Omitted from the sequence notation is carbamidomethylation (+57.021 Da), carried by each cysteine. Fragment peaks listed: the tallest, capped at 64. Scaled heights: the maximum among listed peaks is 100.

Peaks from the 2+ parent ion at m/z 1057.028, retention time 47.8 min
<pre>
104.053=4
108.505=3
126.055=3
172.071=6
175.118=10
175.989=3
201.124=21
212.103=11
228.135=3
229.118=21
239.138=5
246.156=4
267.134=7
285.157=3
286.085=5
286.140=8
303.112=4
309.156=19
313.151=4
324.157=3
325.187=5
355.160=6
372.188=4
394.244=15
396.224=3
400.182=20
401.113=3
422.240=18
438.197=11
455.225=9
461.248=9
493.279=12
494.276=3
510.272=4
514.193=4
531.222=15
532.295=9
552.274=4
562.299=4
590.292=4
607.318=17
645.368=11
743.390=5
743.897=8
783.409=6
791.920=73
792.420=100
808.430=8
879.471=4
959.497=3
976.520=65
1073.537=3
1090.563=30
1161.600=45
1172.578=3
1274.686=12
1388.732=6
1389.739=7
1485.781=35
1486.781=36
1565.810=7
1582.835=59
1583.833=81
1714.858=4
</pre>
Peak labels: 175.118 [y1] | 246.156 [y2] | 461.248 [y4] | 645.368 [y6] | 808.430 [y7] | 879.471 [y8] | 976.520 [y9] | 1090.563 [y10] | 1161.600 [y11] | 1274.686 [y12] | 1388.732 [y13] | 1485.781 [y14] | 743.390 [y14(2+)] | 1582.835 [y15] | 791.920 [y15(2+)] | 229.118 [b2] | 286.140 [b3] | 400.182 [b4] | 531.222 [b5] | 959.497 [y9-NH3] | 1073.537 [y10-NH3] | 1565.810 [y15-NH3] | 783.409 [y15-NH3(2+)] | 514.193 [b5-NH3] | 201.124 [a2] | 372.188 [a4] | 172.071 [int GN] | 212.103 [int PN] | 228.135 [int NI] | 285.157 [int LGN] | 303.112 [int GNM] | 309.156 [int PPN] | 325.187 [int PNI] | 396.224 [int PNIA] | 422.240 [int PPNI] | 493.279 [int PPNIA] | 607.318 [int PPNIAN] | 104.053 [M immonium] | 743.897 [y14(2+) iso1] | 792.420 [y15(2+) iso1] | 1389.739 [y13 iso1] | 1486.781 [y14 iso1] | 1583.833 [y15 iso1]
Peptide: DLGNMPPNIANPAYLASQAR (prob. 0.99)
Modifications: none; Elemental formula: C91H145N27O29S; Monoisotopic mass: 2112.0422 Da; Explained intensity: 88%; Cleavages seen: 16 of 19; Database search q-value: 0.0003; From protein: Probable cytosol aminopeptidase (pepA, A0A191W6A9); Protein positions: 189-208; Species: Vibrio anguillarum; Residues the ladder does not order: D1-L2, L15-A16, S17-Q18

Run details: Organisms in this study: Vibrio anguillarum and Elsinorevirus NO16. The sample: strain: NO16; material: purified virions; extract: S-Trap trypsin digestion; genome: MH730557. Peptides were produced with trypsin as the protease. Mass spectrometer: Orbitrap Exploris 240. Fragmentation method: HCD.